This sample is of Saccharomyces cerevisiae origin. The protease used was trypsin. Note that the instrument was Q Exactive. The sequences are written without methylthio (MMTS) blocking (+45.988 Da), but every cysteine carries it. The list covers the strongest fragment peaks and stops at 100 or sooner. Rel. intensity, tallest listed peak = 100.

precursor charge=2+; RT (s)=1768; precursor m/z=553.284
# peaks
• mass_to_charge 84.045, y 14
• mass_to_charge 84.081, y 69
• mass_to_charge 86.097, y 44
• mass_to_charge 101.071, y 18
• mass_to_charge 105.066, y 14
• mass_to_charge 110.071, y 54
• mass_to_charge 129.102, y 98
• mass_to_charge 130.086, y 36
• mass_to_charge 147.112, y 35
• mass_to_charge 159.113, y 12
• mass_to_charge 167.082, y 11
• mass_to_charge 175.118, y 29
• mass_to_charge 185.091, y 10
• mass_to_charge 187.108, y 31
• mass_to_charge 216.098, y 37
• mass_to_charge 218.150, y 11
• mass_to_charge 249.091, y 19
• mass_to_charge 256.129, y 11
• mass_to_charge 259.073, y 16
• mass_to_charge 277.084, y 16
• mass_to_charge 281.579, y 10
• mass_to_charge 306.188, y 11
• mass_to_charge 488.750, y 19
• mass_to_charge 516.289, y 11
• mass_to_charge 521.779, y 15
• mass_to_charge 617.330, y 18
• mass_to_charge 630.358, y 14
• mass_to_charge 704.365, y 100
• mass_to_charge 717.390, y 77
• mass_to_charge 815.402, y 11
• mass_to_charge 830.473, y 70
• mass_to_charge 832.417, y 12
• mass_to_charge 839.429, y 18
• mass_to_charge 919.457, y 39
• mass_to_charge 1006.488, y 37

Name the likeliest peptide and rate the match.
VSSQSTNLNR (near certain)

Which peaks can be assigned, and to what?
ion	m/z
y1	175.118
y4	516.289
y5	617.330
y6	704.365
y7	832.417
y8	919.457
y9	1006.488
b2	187.108
y7-NH3	815.402
b3-H2O	256.129
a2	159.113
imm. Q-NH3	84.045
imm. L/I	86.097
imm. Q	101.071

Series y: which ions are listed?
y1, y4, y5, y6, y7, y8 and y9.

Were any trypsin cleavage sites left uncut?
The peptide contains none.

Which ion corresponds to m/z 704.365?
m/z 704.365 represents y6, namely the last 6 residues (STNLNR), charge 1+.